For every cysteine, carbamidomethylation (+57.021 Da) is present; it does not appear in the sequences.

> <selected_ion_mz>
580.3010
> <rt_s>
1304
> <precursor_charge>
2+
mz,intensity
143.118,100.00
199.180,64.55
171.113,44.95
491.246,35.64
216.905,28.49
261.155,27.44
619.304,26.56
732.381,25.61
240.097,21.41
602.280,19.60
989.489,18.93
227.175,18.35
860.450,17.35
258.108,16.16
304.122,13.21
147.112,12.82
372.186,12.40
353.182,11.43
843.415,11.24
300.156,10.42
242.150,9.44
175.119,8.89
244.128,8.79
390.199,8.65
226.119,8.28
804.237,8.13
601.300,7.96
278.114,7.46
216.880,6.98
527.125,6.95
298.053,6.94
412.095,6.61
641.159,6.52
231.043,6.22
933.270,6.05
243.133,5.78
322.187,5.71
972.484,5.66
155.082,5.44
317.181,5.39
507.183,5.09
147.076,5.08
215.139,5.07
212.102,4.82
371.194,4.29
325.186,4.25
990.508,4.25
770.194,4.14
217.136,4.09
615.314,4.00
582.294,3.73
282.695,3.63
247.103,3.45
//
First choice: GLEQLQTENK, near certain, 99%
Modified residues: none | Theoretical neutral mass: 1158.5881 Da | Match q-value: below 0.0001 | Species: Bos taurus | Precursor neutral mass: 1158.587 Da | Order not shown by the fragments: G1-L2
Peak annotations: 147.112 is y_1; 261.155 is y_2; 390.199 is y_3; 491.246 is y_4; 619.304 is y_5; 732.381 is y_6; 860.450 is y_7; 989.489 is y_8; 171.113 is b_2; 300.156 is b_3; 244.128 is y_2-NH3; 372.186 is y_3-H2O; 601.300 is y_5-H2O; 602.280 is y_5-NH3; 843.415 is y_7-NH3; 143.118 is a_2; 215.139 is int LE-CO; 240.097 is int EQ-H2O; 242.150 is int QL; 243.133 is int LE; 258.108 is int EQ; 353.182 is int LEQ-H2O; 371.194 is int LEQ

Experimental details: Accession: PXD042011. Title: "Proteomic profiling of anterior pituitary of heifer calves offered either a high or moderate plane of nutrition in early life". The origin of the sample is Bos taurus. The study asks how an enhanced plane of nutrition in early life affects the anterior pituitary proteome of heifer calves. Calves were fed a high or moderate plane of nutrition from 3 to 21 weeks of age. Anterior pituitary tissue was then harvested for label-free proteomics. The sample: material: anterior pituitary; time: 21 weeks of age. Protease used: trypsin. Spectra from Q Exactive HF, fragmentation method HCD.